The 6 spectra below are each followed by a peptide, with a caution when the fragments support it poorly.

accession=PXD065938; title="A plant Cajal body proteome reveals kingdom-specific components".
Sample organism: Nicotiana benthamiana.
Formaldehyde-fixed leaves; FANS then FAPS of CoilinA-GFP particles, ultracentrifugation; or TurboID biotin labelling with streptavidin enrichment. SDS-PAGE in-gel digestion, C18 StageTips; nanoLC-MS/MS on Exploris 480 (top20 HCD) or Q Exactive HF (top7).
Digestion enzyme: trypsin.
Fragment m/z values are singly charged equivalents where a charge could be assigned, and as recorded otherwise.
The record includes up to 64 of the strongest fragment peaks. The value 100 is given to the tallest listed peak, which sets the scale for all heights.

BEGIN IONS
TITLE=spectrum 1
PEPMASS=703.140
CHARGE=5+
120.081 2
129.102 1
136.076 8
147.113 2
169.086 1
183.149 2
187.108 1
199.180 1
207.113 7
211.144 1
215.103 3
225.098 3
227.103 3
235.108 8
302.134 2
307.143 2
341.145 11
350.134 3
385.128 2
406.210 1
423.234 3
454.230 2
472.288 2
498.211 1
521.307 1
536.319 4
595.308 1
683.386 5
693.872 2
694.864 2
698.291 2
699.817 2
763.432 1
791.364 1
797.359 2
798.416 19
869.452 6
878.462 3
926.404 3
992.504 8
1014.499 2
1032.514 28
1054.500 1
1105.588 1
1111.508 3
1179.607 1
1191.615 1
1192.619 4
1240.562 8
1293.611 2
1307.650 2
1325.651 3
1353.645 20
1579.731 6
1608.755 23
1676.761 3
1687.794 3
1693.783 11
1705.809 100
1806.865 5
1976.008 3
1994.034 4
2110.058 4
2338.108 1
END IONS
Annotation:
imm F 120.081
y1-H2O 129.102
y1 147.113
IP-CO internal 183.149
DV-CO internal 187.108
IP internal 211.144
DV internal 215.103
b2 225.098
PE internal 227.103
y2 307.143
PEN internal 341.145
b3 385.128
y3 406.210
IPEN internal 454.230
b4 498.211
PPLTAD internal 595.308
b6 698.291
y12^2 699.817
b7 797.359
b8 926.404
b9 1054.500
y9 1111.508
b11 1240.562
a12 1325.651
b12 1353.645
b14 1579.731
y14 1608.755
b15-NH3 1676.761
y15-H2O 1687.794
b15 1693.783
y15 1705.809
b16 1806.865
Peptide matches:
1) SHC[+57.0215]IAEVEKDAIPENLPPLTADFAEDKDVC[+57.0215]K (confidence 0.99)

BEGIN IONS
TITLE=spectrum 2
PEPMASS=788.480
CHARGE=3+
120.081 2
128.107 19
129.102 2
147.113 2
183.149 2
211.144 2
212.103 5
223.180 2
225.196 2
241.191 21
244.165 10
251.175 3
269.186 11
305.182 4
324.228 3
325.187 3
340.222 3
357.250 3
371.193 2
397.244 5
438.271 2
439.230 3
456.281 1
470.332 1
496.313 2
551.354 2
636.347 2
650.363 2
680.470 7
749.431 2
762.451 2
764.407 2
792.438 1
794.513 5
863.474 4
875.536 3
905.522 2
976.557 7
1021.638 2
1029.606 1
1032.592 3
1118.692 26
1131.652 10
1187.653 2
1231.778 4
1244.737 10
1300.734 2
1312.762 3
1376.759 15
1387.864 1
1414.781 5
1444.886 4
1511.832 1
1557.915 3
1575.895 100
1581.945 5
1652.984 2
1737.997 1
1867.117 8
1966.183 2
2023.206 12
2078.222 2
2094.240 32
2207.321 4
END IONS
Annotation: none made
Peptide matches: not identified

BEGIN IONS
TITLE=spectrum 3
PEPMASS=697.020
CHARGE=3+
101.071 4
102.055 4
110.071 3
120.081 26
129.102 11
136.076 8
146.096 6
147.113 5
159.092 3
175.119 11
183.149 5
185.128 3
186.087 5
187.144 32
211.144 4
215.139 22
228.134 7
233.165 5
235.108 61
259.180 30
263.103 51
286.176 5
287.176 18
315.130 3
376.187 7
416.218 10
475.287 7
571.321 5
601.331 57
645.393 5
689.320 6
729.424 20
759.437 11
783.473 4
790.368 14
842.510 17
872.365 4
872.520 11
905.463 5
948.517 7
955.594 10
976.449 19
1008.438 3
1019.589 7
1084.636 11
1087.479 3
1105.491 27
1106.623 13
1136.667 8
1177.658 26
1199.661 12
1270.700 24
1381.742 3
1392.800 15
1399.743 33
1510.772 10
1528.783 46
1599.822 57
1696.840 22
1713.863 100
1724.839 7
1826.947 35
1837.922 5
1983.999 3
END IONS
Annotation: none made
Peptide matches: no reliable match

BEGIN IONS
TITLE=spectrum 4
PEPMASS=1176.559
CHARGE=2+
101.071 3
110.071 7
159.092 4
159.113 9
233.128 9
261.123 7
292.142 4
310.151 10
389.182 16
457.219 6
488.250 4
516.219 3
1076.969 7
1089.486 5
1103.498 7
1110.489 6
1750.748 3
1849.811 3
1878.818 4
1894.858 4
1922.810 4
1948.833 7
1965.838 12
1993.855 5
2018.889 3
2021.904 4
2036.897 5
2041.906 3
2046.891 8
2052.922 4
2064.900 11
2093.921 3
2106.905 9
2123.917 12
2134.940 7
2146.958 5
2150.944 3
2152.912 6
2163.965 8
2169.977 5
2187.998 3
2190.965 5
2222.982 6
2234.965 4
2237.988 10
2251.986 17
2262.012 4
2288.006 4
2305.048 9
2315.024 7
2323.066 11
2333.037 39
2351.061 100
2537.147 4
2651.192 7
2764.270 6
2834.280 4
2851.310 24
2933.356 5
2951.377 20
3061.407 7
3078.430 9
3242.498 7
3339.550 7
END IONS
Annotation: none made
Peptide matches: none found

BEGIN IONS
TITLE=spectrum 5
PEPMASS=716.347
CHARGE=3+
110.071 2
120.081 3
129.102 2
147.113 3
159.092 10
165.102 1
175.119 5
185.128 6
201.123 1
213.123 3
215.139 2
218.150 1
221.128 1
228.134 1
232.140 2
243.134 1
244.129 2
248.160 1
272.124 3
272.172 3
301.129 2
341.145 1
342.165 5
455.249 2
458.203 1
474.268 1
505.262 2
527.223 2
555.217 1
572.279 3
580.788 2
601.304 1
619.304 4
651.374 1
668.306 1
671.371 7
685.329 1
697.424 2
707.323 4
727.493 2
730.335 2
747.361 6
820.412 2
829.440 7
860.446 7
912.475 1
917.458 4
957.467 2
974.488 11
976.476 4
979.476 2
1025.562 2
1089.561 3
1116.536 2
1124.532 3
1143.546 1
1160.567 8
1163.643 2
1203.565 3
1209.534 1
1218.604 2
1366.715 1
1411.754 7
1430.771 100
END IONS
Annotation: none made
Peptide matches: no reliable match

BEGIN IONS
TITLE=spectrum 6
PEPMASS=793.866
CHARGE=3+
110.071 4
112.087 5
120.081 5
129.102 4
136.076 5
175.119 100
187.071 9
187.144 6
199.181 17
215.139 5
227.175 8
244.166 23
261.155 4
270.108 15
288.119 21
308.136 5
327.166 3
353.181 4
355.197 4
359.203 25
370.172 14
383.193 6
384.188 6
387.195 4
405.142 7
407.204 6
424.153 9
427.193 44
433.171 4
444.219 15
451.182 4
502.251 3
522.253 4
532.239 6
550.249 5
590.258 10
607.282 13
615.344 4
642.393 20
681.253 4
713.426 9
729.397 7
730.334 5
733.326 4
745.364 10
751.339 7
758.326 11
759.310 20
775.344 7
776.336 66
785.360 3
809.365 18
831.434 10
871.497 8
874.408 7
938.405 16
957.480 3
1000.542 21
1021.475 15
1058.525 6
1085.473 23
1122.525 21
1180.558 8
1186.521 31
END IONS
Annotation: none made
Peptide matches: no reliable match